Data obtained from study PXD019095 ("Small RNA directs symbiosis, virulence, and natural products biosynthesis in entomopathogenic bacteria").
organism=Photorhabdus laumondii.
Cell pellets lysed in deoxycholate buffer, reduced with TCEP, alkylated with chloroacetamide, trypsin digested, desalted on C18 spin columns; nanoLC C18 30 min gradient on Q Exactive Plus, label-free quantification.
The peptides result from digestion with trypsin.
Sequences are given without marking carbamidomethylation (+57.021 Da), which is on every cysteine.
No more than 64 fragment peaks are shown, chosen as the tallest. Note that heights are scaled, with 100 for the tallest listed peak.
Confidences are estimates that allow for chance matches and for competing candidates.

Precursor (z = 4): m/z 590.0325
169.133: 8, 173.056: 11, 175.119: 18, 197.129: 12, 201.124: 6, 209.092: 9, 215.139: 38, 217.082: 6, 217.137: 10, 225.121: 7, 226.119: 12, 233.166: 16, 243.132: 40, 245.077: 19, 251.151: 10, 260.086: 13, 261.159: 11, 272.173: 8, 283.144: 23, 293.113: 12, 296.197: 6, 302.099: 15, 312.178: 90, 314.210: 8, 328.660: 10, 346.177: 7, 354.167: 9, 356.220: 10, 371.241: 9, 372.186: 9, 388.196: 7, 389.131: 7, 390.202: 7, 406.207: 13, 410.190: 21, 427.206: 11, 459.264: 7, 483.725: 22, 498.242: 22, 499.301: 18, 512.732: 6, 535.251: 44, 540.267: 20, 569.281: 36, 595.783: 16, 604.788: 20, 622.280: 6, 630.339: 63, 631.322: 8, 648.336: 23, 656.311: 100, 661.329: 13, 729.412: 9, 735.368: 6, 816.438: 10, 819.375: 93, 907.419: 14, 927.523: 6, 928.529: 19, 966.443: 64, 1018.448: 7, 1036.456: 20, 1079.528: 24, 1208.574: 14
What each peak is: 173.056: internal GD, 175.119: y1, 201.124: internal LS, 215.139: internal EL-CO, 217.082: internal DE-CO, 225.121: internal EL-H2O, 226.119: b2-NH3, 233.166: internal LF-CO, 243.132: internal EL, 245.077: internal DE, 260.086: internal SGD, 261.159: internal LF, 293.113: internal YE, 302.099: internal GDE, 312.178: y2, 328.660: y6 2+, 356.220: internal LEL, 372.186: internal ELF-H2O, 388.196: b3-H2O, 389.131: internal SGDE, 390.202: internal ELF, 406.207: b3, 410.190: y7 2+, 427.206: y3, 483.725: y8 2+, 498.242: y4, 535.251: b4, 540.267: y9 2+, 569.281: y5, 595.783: y10-H2O 2+, 604.788: y10 2+, 648.336: b5, 656.311: y6, 661.329: y11 2+, 735.368: b6, 819.375: y7, 907.419: b8, 966.443: y8, 1018.448: b9-H2O, 1036.456: b9, 1079.528: y9, 1208.574: y10
Call: NKYELSGDELELFYSAADHR (99%)
Calculated mass: 2356.0972 Da
Precursor mass error: +1.6 ppm
Intensity explained: 78%
Backbone bonds with an ion: 16 of 19
Protein: Hemolysin expression modulator Hha (hha, A0A6L9JSC8)
Protein's organism: Photorhabdus laumondii
Precursor neutral mass: 2356.101 Da
Likely also present: LMTQFGYNSVMQVPR (3+, m/z 590.96): 272.173: y2, 346.177: b3, 371.241: y3, 499.301: y4, 630.339: y5, 729.412: y6, 816.438: y7